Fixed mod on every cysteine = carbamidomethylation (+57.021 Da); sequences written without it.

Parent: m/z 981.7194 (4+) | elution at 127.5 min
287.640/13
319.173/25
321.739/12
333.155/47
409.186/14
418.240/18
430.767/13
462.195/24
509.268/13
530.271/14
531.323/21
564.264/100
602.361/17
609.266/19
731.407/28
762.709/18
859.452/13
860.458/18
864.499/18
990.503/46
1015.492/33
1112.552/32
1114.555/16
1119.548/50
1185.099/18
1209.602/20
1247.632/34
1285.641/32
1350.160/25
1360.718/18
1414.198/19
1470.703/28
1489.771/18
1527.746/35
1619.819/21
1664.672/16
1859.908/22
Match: NFAEFNFINEQNSELEHLQEEIKEMQEALVSGR with an M+1 precursor
Estimated confidence: 85%
Modifications: none
Calculated monoisotopic mass: 3921.8479 Da
Precursor neutral mass: 3922.848 Da (M+1 peak)
Residues whose order the peaks leave open: N1-A3, N6-I8, N9-E20, S31-R33
Peak annotations:
ion	m/z
y3	319.173
b3	333.155
internal FNF	409.186
y4	418.240
b4	462.195
y5	531.323
y6	602.361
b5	609.266
y7	731.407
y8	859.452
y8+i	860.458
y9	990.503
y10	1119.548
y11	1247.632
y12	1360.718
y25²⁺	1470.703
y13	1489.771

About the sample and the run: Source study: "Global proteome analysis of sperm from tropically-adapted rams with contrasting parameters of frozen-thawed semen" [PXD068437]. The material is from Ovis aries. Sample details: strain: hair sheep. Proteins were digested with trypsin. What were the spectra measured on? Q Exactive Plus.